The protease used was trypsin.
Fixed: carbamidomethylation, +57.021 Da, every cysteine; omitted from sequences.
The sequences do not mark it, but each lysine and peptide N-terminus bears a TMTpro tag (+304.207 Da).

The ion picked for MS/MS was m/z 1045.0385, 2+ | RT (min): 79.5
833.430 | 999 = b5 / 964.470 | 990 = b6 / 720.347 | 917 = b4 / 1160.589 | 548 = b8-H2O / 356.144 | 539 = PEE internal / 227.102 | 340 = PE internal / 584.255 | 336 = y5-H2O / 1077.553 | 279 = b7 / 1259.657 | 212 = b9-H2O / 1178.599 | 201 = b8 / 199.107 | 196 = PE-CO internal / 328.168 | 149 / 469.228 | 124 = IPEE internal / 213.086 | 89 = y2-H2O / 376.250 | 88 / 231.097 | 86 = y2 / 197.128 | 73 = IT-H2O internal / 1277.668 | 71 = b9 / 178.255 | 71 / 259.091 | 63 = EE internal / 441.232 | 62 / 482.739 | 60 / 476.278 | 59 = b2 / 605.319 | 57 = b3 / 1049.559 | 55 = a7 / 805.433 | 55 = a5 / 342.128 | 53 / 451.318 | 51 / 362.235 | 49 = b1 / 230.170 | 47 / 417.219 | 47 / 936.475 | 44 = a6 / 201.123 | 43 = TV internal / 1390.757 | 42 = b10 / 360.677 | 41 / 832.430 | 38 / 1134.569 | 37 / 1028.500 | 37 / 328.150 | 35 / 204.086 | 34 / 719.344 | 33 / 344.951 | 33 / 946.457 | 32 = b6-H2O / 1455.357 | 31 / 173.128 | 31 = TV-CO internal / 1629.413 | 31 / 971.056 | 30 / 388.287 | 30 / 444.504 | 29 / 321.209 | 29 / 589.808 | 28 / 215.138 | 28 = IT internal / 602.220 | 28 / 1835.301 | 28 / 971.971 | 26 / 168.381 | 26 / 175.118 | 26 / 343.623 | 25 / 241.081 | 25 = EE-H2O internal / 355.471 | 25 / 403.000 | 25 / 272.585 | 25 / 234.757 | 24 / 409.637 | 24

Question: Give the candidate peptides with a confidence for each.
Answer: GNEDIMITVIPEEIDP
Posterior probability: 0.99

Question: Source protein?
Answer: Serine protease HTRA1 (HTRA1, Q92743), residues 465 to 480.

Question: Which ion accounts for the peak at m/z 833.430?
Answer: For m/z 833.430, the assignment is b5: the first 5 residues (GNEDI), charge 1+.